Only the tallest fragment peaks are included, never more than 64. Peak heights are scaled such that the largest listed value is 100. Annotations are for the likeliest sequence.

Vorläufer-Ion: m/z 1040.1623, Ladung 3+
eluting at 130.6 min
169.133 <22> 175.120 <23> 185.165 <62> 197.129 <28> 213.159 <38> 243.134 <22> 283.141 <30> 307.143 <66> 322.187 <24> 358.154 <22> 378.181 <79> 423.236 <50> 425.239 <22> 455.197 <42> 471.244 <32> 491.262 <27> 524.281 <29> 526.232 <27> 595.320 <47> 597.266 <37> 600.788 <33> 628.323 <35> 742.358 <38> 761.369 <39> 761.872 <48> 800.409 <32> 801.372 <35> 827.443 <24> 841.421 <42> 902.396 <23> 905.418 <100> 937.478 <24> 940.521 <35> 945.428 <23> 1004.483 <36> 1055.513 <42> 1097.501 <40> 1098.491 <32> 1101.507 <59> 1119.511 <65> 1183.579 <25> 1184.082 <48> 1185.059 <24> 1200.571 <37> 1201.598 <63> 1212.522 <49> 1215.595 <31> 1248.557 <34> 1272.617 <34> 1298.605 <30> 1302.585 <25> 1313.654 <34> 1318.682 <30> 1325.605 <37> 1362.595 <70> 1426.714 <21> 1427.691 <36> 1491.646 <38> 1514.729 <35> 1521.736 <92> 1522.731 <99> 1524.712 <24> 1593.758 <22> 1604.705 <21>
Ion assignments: 175.120 is y1; 185.165 is a2; 213.159 is b2; 322.187 is y2; 423.236 is y3; 471.244 is b4; 524.281 is y4; 595.320 is y5; 742.358 is y6; 827.443 is b7; 841.421 is y7-CH4SO; 905.418 is y7; 940.521 is b8; 1004.483 is y8; 1055.513 is y9-CH4SO; 1101.507 is y9-H2O; 1119.511 is y9; 1215.595 is b10; 1248.557 is y10; 1272.617 is b11; 1298.605 is y11-CH4SO; 1362.595 is y11; 1491.646 is y12; 1514.729 is b13; 1604.705 is y13
Ranked matches:
1. LVEEVKELC(+57.02)DGLELENEDVYM(+15.99)ATTFR (prob. 99%)
Formula: C134H212N32O49S2; Mass error: +4.1 ppm; Share of listed intensity explained: 42%; Backbone bonds with an ion: 19 of 25; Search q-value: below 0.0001; From protein: Cytosolic 10-formyltetrahydrofolate dehydrogenase (Aldh1l1, P28037); Protein positions: 360-385; Protein's organism: Rattus norvegicus

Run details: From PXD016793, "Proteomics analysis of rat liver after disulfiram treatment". The sample was prepared from Rattus norvegicus. Sample conditions: strain: Sprague-Dawley; material: liver; treatment: none (standard diet alone); dose: 0 mg/kg body weight; medium: standard diet; time: 12 weeks. The protease here was trypsin. The fragmentation method was HCD, and the measurements were made on Q Exactive.